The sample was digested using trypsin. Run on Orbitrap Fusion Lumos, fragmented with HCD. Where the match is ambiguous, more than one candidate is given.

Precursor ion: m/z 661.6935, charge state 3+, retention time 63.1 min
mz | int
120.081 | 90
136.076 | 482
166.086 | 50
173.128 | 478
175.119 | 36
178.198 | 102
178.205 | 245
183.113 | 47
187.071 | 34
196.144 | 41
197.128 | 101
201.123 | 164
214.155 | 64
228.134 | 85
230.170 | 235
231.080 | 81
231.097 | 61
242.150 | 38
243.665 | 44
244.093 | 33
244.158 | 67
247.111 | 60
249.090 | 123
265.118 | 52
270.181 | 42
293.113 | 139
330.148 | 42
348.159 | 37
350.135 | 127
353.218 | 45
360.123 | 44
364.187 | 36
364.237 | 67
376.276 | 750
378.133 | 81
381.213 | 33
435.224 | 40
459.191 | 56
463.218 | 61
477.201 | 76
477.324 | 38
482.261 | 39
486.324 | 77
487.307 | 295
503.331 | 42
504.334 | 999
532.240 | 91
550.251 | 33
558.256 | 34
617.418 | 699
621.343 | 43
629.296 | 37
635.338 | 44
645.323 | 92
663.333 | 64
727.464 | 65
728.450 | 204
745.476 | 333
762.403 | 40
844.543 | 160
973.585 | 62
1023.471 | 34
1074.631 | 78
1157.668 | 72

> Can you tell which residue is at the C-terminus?
Lysine, written K.

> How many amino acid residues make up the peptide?
15 residues in total.

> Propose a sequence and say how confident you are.
SLYEGLVM[+15.9949]TEVQIQK[+229.1629], 99%

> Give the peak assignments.
| m/z | ion |
|---|---|
| 136.08 | imm Y |
| 173.13 | a2 |
| 183.11 | b2-H2O |
| 187.07 | int. EG |
| 201.12 | b2 |
| 214.16 | int. QI-CO |
| 228.13 | int. VQ |
| 230.17 | tag ion |
| 231.08 | int. M[+15.9949]T-H2O |
| 231.10 | int. TE |
| 242.15 | int. QI |
| 244.16 | y2-NH3++ |
| 247.11 | int. VM[+15.9949] |
| 249.09 | int. M[+15.9949]T |
| 265.12 | int. YE-CO |
| 270.18 | int. GLV |
| 293.11 | int. YE |
| 330.15 | int. VM[+15.9949]T-H2O |
| 348.16 | int. VM[+15.9949]T |
| 350.14 | int. YEG |
| 360.12 | int. M[+15.9949]TE-H2O |
| 364.19 | b3 |
| 376.28 | y1 |
| 378.13 | int. M[+15.9949]TE |
| 463.22 | int. LYEG |
| 477.20 | int. VM[+15.9949]TE |
| 486.32 | y2-H2O |
| 487.31 | y2-NH3 |
| 504.33 | y2 |
| 532.24 | b5-H2O |
| 550.25 | b5 |
| 617.42 | y3 |
| 635.34 | a6 |
| 645.32 | b6-H2O |
| 663.33 | b6 |
| 727.46 | y4-H2O |
| 728.45 | y4-NH3 |
| 745.48 | y4 |
| 762.40 | b7 |
| 844.54 | y5 |
| 973.59 | y6 |
| 1074.63 | y7 |
| 1157.67 | y8-CH4SO |